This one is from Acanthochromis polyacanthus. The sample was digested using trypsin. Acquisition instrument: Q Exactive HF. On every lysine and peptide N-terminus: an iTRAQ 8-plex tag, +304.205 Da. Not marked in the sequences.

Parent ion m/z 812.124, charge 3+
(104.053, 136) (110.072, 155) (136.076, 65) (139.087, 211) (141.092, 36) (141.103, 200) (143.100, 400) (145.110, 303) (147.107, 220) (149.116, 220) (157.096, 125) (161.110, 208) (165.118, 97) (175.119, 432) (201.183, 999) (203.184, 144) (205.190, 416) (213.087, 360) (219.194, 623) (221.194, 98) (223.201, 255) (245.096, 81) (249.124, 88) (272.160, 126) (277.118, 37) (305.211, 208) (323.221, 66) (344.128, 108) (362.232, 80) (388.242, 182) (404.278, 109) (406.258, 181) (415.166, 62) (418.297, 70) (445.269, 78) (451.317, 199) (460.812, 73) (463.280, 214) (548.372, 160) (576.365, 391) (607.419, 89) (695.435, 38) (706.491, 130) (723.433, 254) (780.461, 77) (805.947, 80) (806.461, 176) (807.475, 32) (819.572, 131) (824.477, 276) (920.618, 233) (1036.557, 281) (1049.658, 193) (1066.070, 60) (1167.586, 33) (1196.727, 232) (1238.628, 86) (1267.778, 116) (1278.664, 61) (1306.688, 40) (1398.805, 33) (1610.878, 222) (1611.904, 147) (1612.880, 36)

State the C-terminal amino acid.
Arginine, symbol R.

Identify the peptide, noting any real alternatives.
#1 TGLFTPDMAFETIVKR	99%

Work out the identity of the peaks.
| m/z | ion |
|---|---|
| 175.119 | y1 |
| 576.365 | b3 |
| 1036.557 | b7 |
| 824.477 | b5 |
| 723.433 | b4 |
| 920.618 | y5 |
| 1196.727 | y7 |
| 1610.878 | y11 |
| 463.280 | b2 |
| 305.211 | tag ion |
| 1049.658 | y6 |
| 406.258 | b1 |
| 548.372 | a3 |
| 104.053 | imm M |
| 819.572 | y4 |
| 706.491 | y3 |
| 1267.778 | y8 |
| 344.128 | internal PDM |
| 607.419 | y2 |
| 1238.628 | b9 |
| 805.947 | y11++ |
| 445.269 | b2-H2O |
| 460.812 | y5++ |
| 415.166 | internal PDMA |
| 695.435 | a4 |
| 1167.586 | b8 |
| 1398.805 | y9 |

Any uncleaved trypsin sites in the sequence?
The number of missed sites is 1: after K15.